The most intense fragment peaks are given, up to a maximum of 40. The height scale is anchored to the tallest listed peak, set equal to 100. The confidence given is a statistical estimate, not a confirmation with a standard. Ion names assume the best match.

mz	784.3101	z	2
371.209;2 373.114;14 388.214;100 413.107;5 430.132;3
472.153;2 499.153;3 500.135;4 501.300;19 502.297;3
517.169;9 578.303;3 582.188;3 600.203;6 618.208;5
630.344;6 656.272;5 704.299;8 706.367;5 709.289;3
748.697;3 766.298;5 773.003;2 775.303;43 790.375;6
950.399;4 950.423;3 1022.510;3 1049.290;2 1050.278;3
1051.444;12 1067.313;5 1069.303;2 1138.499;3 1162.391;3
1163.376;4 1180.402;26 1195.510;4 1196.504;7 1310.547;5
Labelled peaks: {"388.214": "y4", "501.300": "y5", "630.344": "y6", "790.375": "y7", "950.399": "y8", "1051.444": "y9", "1138.499": "y10", "1195.510": "y11", "1310.547": "y12", "704.299": "y13++", "373.114": "b3", "430.132": "b4", "517.169": "b5", "618.208": "b6", "1067.313": "b9", "1180.402": "b10", "499.153": "b5-H2O", "600.203": "b6-H2O", "1049.290": "b9-H2O", "1162.391": "b10-H2O", "775.303": "precursor-H2O++"}
Leading candidate: C(cam)PDGSTC(cam)C(cam)ELPSGK
Confidence in the match: 99%
Not ruled out: nothing close
PTMs: carbamidomethylation on C1, carbamidomethylation on C7 and carbamidomethylation on C8 | Formula: C60H98N18O25S3 | Share of listed intensity explained: 80% | Cleavages seen: 10 of 13 | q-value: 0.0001 | Taxon: Homo sapiens | Neutral mass: 1566.606 Da | Order taken from the database: P11-K14

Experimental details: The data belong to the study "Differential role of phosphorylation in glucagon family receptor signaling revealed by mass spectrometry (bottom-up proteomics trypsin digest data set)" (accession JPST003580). Taxonomy: Homo sapiens. Recorded for this sample: strain: FreeStyle 293-F; material: cells; treatment: GIP (1-42); dose: 1 µM; time: 10 min. Protease for the digest: trypsin.